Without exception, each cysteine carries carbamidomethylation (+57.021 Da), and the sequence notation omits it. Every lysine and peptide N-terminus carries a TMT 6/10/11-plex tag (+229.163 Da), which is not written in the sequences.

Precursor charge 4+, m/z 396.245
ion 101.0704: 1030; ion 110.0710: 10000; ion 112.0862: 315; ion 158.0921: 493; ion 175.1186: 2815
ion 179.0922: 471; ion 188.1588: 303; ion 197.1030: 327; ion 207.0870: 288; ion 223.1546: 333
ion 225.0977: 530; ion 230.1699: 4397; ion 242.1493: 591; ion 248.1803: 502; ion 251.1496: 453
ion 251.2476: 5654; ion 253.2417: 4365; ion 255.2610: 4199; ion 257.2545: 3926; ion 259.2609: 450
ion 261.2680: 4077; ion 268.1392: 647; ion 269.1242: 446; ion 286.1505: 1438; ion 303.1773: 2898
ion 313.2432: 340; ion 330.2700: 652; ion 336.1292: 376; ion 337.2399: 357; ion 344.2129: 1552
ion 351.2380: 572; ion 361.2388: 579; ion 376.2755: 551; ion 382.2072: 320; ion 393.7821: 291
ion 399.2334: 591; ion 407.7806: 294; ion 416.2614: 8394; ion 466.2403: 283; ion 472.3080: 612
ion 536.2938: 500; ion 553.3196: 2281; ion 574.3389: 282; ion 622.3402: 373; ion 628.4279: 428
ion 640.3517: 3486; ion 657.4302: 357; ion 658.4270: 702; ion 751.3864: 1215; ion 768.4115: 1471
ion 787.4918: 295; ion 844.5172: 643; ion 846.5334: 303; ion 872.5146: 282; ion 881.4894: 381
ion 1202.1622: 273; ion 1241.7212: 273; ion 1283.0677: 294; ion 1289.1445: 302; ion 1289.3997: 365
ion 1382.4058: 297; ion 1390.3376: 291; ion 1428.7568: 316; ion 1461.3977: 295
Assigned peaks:
| m/z | ion |
|---|---|
| 175.1186 | y1 |
| 303.1773 | y2 |
| 416.2614 | y3 |
| 553.3196 | y4 |
| 640.3517 | y5 |
| 768.4115 | y6 |
| 881.4894 | y7 |
| 344.2129 | b1 |
| 351.2380 | b2++ |
| 407.7806 | b3++ |
| 158.0921 | y1-NH3 |
| 286.1505 | y2-NH3 |
| 399.2334 | y3-NH3 |
| 536.2938 | y4-NH3 |
| 622.3402 | y5-H2O |
| 751.3864 | y6-NH3 |
| 197.1030 | int SH-CO |
| 207.0870 | int SH-H2O |
| 223.1546 | int HL-CO |
| 225.0977 | int SH |
| 242.1493 | int LQ |
| 251.1496 | int HL |
| 466.2403 | int LQSH |
| 101.0704 | imm(Q) |
| 110.0710 | imm(H) |
| 112.0862 | imm(R-NH3) |
| 230.1699 | tag ion |
Proposed peptide: NKLQSHLQR
P(correct): 99%
PTMs: only the fixed ones | Elemental formula: C63[13C]8H122N20[15N]2O18 | Share of listed intensity explained: 57% | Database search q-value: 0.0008 | Neutral mass: 1580.951 Da

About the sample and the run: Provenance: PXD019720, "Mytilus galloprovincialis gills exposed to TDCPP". The sample is from Mytilus galloprovincialis. Experimental condition: run type: fraction series; material: gills; mixed conditions: control, solvent control (acetone) and TDCPP 10 µg/L at 7 and 28 days; extract: high pH reversed-phase peptide fraction; fraction: fraction 8. The enzyme used for digestion was trypsin. Instrument used: LTQ Orbitrap Elite.